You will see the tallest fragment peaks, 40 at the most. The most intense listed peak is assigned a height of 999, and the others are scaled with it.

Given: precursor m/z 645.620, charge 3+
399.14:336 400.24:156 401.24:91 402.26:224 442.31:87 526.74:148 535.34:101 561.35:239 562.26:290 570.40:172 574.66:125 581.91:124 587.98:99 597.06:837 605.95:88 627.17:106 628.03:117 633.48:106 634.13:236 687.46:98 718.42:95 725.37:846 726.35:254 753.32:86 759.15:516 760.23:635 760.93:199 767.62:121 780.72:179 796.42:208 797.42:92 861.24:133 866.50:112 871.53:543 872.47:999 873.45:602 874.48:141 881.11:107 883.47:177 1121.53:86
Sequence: SSYSQEALDASAYC[Carbamidomethyl]PGTK
Est. probability: 99%
Mods: carbamidomethylation on C14
Calculated monoisotopic mass: 1933.8364 Da
Matched intensity: 43%
Protein's organism: Chlamydomonas reinhardtii
Residues the ladder does not order: Y3-A7, D9-A10, P15-K18
Fragment assignments:
* 402.26 = y4
* 442.31 = y8++
* 535.34 = y10++ or b5-H2O
* 561.35 = b11-H2O++
* 562.26 = y5
* 570.40 = b11++
* 597.06 = b12-H2O++
* 605.95 = b12++
* 687.46 = b13++
* 725.37 = y6
* 726.35 = y6 M+1
* 753.32 = b7
* 767.62 = b14++
* 796.42 = y7
* 797.42 = y7 M+1
* 866.50 = b8
* 881.11 = y16++
* 883.47 = y8
* 1121.53 = b11-H2O

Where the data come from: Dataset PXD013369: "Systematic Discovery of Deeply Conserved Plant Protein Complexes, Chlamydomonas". The sample was obtained from Chlamydomonas reinhardtii. Sample details: run type: fraction series; strain: UTEX 2337 (cell wall-less); material: whole cells; extract: nuclear extract (CelLytic PN kit); method: size exclusion fractionation (BioSep-SEC-s4000), Orbitrap Fusion; fraction: 27. Proteolytic enzyme: trypsin. Fragment tolerance: 0.5 m/z.